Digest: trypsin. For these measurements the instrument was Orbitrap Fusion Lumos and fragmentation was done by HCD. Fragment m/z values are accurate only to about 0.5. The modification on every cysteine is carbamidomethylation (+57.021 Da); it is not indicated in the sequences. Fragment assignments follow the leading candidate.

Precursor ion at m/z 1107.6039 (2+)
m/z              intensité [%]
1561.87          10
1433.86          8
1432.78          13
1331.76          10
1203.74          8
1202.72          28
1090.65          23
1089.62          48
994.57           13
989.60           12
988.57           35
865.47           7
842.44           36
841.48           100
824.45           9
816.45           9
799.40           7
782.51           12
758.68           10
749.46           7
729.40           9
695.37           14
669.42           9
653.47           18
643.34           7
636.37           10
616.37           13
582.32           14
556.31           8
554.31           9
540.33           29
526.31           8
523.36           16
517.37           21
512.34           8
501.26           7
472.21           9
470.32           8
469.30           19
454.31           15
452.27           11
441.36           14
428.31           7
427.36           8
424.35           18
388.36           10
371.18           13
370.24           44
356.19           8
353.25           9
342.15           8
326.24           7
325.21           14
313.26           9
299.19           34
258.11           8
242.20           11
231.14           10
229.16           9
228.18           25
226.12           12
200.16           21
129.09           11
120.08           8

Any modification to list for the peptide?
Modifications to report: none.

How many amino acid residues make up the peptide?
20 residues long.

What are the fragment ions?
{"y(3) +QLK": 388.36, "y(4) +E": 517.37, "y(5) +V": 616.37, "y(7) +PQ": 841.48, "y(8) +F": 988.57, "y(9) +T": 1089.62, "y(10) +I": 1202.72, "y(11) +E": 1331.76, "y(12) +T": 1432.78, "y(13) +E": 1561.87, "b(2) +NI": 228.18, "b(3) +A": 299.19, "b(4) +A": 370.24, "b(5) +V": 469.30, "b(6) +A": 540.33, "b(7) +L": 653.47, "b(8) +E": 782.51, "y(1)-H2O": 129.09, "y(2)-H2O": 242.20, "y(7)-NH3": 824.45, "b(4)-NH3": 353.25, "b(5)-NH3": 452.27, "b(6)-NH3": 523.36, "b(7)-NH3": 636.37, "b(9)-H2O": 865.47, "b(10)-H2O": 994.57, "a(2)": 200.16, "a(4)": 342.15, "a(5)": 441.36, "a(6)": 512.34, "immonium F": 120.08, "b(4) isotope": 371.18, "y(7) isotope": 842.44, "y(8) isotope": 989.60, "y(9) isotope": 1090.65, "y(10) isotope": 1203.74, "y(12) isotope": 1433.86}

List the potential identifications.
NIAAVALETEITFPQVEQLK
Reliability: 99%

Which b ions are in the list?
b2, b3, b4, b5, b6, b7 and b8.

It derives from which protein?
60S acidic ribosomal protein P0 (A0A913WWW9), residues 247 to 266.

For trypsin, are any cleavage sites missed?
Count: 0.

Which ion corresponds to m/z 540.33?
The peak at m/z 540.33 is b(6): the first 6 residues (NIAAVA), charge 1+.